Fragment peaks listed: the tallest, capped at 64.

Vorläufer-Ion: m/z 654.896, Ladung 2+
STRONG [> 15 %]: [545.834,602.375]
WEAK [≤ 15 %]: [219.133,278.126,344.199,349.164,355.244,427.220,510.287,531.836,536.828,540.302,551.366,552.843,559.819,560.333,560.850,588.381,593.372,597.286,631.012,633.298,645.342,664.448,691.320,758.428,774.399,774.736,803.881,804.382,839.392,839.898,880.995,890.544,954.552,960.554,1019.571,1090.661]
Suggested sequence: VVRPVLPESLIS (almost certain)
Mods: none
Calculated monoisotopic mass: 1307.7813 Da
Intensity explained: 81%
Backbone bonds with an ion: 6 of 11
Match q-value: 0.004
Observed mass: 1307.777 Da
Order not shown by the fragments: V1-R3, P4-V5, P7-E8, S9-L10
Fragment annotation: y2 (219.133); b3 (355.244); int(LPES) (427.220); b10-H2O++ (536.828); int(PESLI) (540.302); b10++ (545.834); b5 (551.366); b11-H2O++ (593.372); b11++ (602.375); y6 (645.342); b6 (664.448); y7 (758.428); b8 (890.544); y9 (954.552); b9-NH3 (960.554); b10 (1090.661)

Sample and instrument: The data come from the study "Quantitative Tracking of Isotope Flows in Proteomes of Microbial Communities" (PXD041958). The sample: organism: acid mine drainage microbial community; material: biofilm; time: time point 0; setting: laboratory bioreactor, 40 °C, aerobic. The digestion used trypsin. Note that the data were acquired on LTQ Orbitrap Velos with CID fragmentation.